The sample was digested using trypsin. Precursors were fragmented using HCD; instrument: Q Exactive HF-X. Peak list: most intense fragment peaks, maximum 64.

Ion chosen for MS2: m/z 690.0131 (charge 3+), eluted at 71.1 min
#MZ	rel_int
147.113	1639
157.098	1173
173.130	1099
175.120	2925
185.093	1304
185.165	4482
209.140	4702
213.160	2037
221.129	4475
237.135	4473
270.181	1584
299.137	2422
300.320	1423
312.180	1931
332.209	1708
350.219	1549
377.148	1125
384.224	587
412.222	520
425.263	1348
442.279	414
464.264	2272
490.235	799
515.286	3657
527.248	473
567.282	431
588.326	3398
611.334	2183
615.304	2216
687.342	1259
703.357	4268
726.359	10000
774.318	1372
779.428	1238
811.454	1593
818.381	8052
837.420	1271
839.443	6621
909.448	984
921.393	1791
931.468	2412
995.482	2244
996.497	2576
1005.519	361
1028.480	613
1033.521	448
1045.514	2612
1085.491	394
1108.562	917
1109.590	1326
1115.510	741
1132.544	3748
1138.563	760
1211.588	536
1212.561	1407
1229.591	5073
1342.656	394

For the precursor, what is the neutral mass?
2067.017 Da, obtained as 3 × (m/z − 1.00728).

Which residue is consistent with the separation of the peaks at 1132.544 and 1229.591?
Subtraction gives 97.047, which matches the residue mass of proline (P) (97.053).

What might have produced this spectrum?
* HVINFDLPSNIDDYIHR (99%)

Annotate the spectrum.
157.098 = int. PS-28, 175.120 = y1, 185.093 = int. PS, 185.165 = int. VI-28, 209.140 = a2, 213.160 = int. VI, 237.135 = b2, 299.137 = int. PSN, 312.180 = y2, 332.209 = b3-18, 350.219 = b3, 377.148 = int. NFD, 412.222 = int. LPSN, 425.263 = y3, 464.264 = b4, 490.235 = int. INFD, 527.248 = int. PSNID, 588.326 = y4, 611.334 = b5, 615.304 = y10^2, 703.357 = y5, 726.359 = b6, 811.454 = a7, 818.381 = y6, 839.443 = b7, 931.468 = y7, 1005.519 = b9-18, 1028.480 = y8-17, 1045.514 = y8, 1115.510 = y9-17, 1132.544 = y9, 1211.588 = y10-18, 1212.561 = y10-17, 1229.591 = y10

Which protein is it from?
RNA helicase (PF3D7_0810600, Q8IAU1), residues 716 to 732.

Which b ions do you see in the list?
b2, b3, b4, b5, b6 and b7.